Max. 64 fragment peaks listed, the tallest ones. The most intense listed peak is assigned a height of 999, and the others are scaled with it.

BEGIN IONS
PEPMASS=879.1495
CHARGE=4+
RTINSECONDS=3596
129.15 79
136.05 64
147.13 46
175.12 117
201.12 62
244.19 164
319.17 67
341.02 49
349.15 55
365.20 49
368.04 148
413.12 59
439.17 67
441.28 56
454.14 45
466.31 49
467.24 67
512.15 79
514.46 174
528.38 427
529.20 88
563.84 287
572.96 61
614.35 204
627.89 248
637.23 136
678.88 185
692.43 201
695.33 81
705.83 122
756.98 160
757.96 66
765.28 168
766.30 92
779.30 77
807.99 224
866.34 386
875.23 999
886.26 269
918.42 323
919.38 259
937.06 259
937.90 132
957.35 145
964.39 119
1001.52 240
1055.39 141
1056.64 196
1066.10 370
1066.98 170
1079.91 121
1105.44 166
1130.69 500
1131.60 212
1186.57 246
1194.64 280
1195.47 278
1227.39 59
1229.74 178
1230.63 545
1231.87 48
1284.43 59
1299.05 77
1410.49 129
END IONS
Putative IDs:
  VTSFRDLVHAQEEEEEEEEGQRFYAGGSER: 90%
Mods: none | Formula: C148H221N43O57 | Matched intensity: 47% | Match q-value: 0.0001 | Order not shown by the fragments: V1-T2, S3-V8, G20-E29
Assigned peaks:
175.12	y1
614.35	y11²⁺
678.88	y12²⁺
807.99	y14²⁺
1001.52	y17²⁺
1066.10	y18²⁺
1130.69	y19²⁺
1194.64	y20²⁺
866.34	y22³⁺
1105.44	y28³⁺
201.12	b2
918.42	b8
1055.39	b9
528.38	b9²⁺
563.84	b10²⁺
627.89	b11²⁺
692.43	b12²⁺
756.98	b13²⁺
1079.91	b18²⁺
886.26	y8 or b15²⁺
937.06	y16²⁺ or y24³⁺
136.05	imm(Y)

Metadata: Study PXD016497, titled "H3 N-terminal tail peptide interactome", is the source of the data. The biological material was derived from Xenopus laevis. The peptides come from proteins digested with trypsin. Fragmentation: HCD; instrument: Orbitrap Fusion. MS2 resolution: low (0.5 m/z tolerance).